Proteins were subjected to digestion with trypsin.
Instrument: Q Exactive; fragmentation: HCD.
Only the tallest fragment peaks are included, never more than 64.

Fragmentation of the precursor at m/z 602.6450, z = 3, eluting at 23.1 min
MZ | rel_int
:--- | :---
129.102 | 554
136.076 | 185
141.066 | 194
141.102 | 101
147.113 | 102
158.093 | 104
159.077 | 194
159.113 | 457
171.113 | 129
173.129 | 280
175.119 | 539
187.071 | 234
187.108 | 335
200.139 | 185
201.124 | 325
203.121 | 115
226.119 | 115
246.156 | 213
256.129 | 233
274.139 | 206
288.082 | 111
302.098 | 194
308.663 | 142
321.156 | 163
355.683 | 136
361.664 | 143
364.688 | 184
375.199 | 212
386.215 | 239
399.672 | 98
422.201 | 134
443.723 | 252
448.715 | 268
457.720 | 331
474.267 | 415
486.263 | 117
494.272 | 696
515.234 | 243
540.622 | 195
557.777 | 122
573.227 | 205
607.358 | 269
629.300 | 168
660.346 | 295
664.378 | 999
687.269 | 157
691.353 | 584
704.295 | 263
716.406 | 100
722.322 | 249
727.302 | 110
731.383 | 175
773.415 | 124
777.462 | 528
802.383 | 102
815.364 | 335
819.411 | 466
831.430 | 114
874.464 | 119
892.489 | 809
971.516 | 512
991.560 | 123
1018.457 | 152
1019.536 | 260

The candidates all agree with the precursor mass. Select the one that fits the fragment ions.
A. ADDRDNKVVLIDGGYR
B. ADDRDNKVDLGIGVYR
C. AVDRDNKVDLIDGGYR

Answer: B, ADDRDNKVDLGIGVYR. Matches (b and y ions) = 9 for A, 14 for B and 2 for C.

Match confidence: very strong
Peaks accounted for: 175.119: y1, 494.272: y4, 607.358: y5, 664.378: y6, 777.462: y7, 892.489: y8, 991.560: y9, 540.622: y14+++, 187.071: b2, 302.098: b3, 573.227: b5, 687.269: b6, 815.364: b7, 457.720: b8++, 515.234: b9++, 158.093: y1-NH3, 321.156: y2-NH3, 399.672: b7-NH3++, 448.715: b8-H2O++, 159.077: a2, 171.113: int. LG, 136.076: immonium Y